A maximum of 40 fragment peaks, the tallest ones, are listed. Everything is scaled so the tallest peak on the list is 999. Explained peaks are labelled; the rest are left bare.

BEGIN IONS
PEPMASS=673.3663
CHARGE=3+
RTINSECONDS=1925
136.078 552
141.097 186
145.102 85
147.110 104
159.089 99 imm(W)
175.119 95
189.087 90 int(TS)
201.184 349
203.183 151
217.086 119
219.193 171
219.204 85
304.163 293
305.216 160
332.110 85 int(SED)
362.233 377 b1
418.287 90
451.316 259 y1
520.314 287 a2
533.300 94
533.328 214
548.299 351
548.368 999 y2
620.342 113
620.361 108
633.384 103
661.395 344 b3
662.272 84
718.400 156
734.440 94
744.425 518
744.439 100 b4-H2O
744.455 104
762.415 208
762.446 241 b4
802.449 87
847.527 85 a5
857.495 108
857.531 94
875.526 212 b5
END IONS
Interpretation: (+304.21)-GWLTIYTSEDPK(+304.21)
Match confidence: 99%
Other contenders: none close
Modified residues: an iTRAQ 8-plex tag on the N-terminus and an iTRAQ 8-plex tag on K12; Elemental formula: C79[13C]14H144N20[15N]2O27; Measured neutral mass: 2017.077 Da

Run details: Organism of origin: Arachis hypogaea. Protein digestion was performed with trypsin. Acquisition instrument: TripleTOF 5600.